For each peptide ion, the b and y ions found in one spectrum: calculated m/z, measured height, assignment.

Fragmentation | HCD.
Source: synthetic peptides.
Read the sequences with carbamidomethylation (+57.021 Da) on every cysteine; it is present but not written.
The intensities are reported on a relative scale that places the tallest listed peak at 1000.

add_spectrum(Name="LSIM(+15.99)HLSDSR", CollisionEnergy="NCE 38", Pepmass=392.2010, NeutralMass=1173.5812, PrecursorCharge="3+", mz=[175.119, 201.123, 262.151, 357.680, 377.178, 431.198, 457.226, 464.210, 577.294, 714.353, 861.388], intensity=[100, 130, 1000, 150, 40, 30, 30, 240, 330, 180, 10], ion=["y1", "b2", "y2", "y6^2", "y3", "y7^2", "b8^2", "y4", "y5", "y6", "y7"])

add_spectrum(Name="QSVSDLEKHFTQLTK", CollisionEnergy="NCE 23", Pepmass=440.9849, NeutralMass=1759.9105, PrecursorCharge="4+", mz=[147.113, 216.098, 248.160, 361.245, 369.213, 415.571, 437.743, 453.914, 482.924, 489.303, 501.790, 515.947, 538.942, 544.958, 566.311, 590.351, 622.854, 680.367, 723.883, 737.419, 874.478], intensity=[59, 20, 39, 59, 39, 235, 39, 98, 1000, 59, 59, 274, 59, 177, 118, 59, 118, 98, 274, 59, 20], ion=["y1", "b2", "y2", "y3", "y6^2", "y10^3", "y7^2", "y11^3", "y12^3", "y4", "y8^2", "y13^3", "b14^3", "y14^3", "y9^2", "y5", "y10^2", "y11^2", "y12^2", "y6", "y7"])

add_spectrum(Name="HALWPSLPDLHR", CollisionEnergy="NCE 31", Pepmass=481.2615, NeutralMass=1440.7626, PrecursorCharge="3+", mz=[175.119, 209.103, 213.135, 254.637, 303.163, 312.178, 319.174, 322.187, 346.679, 375.716, 425.262, 467.759, 508.267, 509.261, 540.289, 637.342, 692.352, 750.426, 805.436, 837.458, 934.510], intensity=[130, 140, 10, 30, 20, 40, 510, 180, 30, 20, 320, 10, 380, 70, 210, 1000, 160, 50, 40, 50, 20], ion=["y1", "b2", "y3^2", "b4^2", "b5^2", "y2", "y5^2", "b3", "b6^2", "y6^2", "y3", "y8^2", "b4", "b9^2", "y4", "y5", "b6", "y6", "b7", "y7", "y8"])

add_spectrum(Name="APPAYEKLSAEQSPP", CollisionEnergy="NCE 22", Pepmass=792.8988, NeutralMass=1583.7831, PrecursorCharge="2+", mz=[116.071, 169.097, 213.123, 300.155, 628.294, 660.328, 686.841, 708.854, 735.367, 757.388, 870.472, 957.504, 1028.541, 1157.584, 1248.611, 1285.642, 1372.674, 1416.701], intensity=[67, 67, 1000, 167, 67, 233, 100, 67, 233, 133, 33, 67, 33, 33, 33, 100, 533, 100], ion=["y1", "b2", "y2", "y3", "y6", "y12^2", "b13^2", "y13^2", "b14^2", "b7", "b8", "b9", "b10", "b11", "y11", "b12", "b13", "y13"])

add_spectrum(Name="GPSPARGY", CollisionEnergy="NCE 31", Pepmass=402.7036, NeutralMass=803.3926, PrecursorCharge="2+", mz=[155.081, 242.114, 282.150, 374.193, 395.204, 466.241, 563.294, 650.326], intensity=[380, 100, 270, 20, 60, 170, 1000, 710], ion=["b2", "b3", "y5^2", "y7^2", "y3", "y4", "y5", "y6"])

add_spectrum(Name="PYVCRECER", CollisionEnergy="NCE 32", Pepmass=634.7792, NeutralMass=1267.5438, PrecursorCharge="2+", mz=[175.119, 261.123, 304.162, 360.192, 464.192, 504.721, 547.723, 586.253, 593.235, 676.324, 749.336, 805.366, 909.367, 965.397, 1094.439], intensity=[1000, 840, 60, 210, 310, 150, 70, 190, 220, 130, 70, 200, 70, 60, 620], ion=["y1", "b2", "y2", "b3", "y3", "y7^2", "b8^2", "y8^2", "y4", "b5", "y5", "b6", "y6", "b7", "b8"])

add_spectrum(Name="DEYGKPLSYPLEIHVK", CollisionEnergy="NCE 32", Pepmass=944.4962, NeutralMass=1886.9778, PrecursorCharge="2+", mz=[147.113, 245.077, 246.181, 383.240, 408.140, 465.162, 496.324, 625.367, 648.372, 712.419, 821.909, 835.504, 871.443, 886.983, 890.425, 998.567, 1053.489, 1085.599, 1198.683, 1295.736, 1505.752], intensity=[140, 380, 90, 200, 160, 100, 130, 90, 40, 40, 140, 310, 60, 80, 50, 100, 60, 110, 60, 1000, 110], ion=["y1", "b2", "y2", "y3", "b3", "b4", "y4", "y5", "y11^2", "y12^2", "b14^2", "y7", "b15^2", "y15^2", "b8", "y8", "b9", "y9", "y10", "y11", "b13"])

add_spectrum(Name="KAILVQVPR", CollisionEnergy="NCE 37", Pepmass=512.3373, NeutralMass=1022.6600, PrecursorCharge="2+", mz=[175.119, 200.139, 272.172, 313.223, 371.240, 426.307, 499.299, 525.376, 598.367, 653.434, 711.451, 824.535, 895.572], intensity=[74, 202, 266, 202, 128, 106, 404, 43, 788, 11, 1000, 851, 819], ion=["y1", "b2", "y2", "b3", "y3", "b4", "y4", "b5", "y5", "b6", "y6", "y7", "y8"])

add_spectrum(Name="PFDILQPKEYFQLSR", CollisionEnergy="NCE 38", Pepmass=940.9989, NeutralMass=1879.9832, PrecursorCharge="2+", mz=[175.119, 245.128, 262.151, 360.155, 375.235, 473.239, 503.294, 584.311, 586.324, 650.362, 714.382, 813.425, 942.468, 1070.563, 1167.616, 1295.674, 1408.758, 1521.842], intensity=[50, 120, 30, 1000, 30, 210, 30, 20, 50, 30, 10, 100, 60, 30, 470, 80, 70, 10], ion=["y1", "b2", "y2", "b3", "y3", "b4", "y4", "y9^2", "b5", "y5", "b6", "y6", "y7", "y8", "y9", "y10", "y11", "y12"])

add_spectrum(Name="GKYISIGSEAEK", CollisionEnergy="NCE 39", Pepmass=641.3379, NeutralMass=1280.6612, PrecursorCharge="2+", mz=[147.113, 186.124, 276.155, 347.193, 349.187, 462.271, 476.235, 563.267, 620.289, 733.373, 820.405, 933.489, 1096.552], intensity=[1000, 770, 160, 270, 480, 90, 90, 110, 440, 170, 480, 240, 140], ion=["y1", "b2", "y2", "y3", "b3", "b4", "y4", "y5", "y6", "y7", "y8", "y9", "y10"])